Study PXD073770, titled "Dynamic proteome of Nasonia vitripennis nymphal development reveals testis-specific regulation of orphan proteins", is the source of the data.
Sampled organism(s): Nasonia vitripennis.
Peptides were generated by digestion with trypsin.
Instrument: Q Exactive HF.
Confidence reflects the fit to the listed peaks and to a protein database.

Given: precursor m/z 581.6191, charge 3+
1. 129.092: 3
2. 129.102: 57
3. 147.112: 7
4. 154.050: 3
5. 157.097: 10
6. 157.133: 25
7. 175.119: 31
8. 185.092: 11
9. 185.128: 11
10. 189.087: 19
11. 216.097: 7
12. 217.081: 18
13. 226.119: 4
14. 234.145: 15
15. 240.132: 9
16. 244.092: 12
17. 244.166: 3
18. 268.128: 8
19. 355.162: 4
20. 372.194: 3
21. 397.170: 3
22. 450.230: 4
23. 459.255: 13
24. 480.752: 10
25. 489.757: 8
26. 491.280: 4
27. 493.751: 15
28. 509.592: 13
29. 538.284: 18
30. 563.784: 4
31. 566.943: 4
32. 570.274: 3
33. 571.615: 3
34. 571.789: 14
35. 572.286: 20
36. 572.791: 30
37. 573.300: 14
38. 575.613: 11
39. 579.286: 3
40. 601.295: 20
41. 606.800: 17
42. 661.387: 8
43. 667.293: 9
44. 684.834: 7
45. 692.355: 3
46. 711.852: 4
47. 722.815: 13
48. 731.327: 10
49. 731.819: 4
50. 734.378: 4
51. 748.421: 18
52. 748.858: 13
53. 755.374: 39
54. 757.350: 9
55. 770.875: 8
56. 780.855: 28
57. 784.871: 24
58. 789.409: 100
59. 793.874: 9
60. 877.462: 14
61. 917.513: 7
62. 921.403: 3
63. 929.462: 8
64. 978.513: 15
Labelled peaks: 755.374 y13-NH3++; 175.119 y1; 784.871 b14++; 601.295 y5; 572.286 b10++ iso1; 189.087 a2; 217.081 b2; 606.800 y10++; 493.751 y8++; 571.789 b10++; 509.592 y13+++; 575.613 precursor-H2O+++; 757.350 b7; 684.834 b12++; 711.852 y12-NH3++
Peptide candidates:
* SESARPETQRPEAER (0.90)
Formula: C69H115N25O28
Bond coverage: 6 of 14
Observed mass: 1741.835 Da
Probably co-isolated: NEKPLETSSR/2 at m/z 580.80, with 244.092 b2; 450.230 y4; 692.355 y6; 789.409 y7; 917.513 y8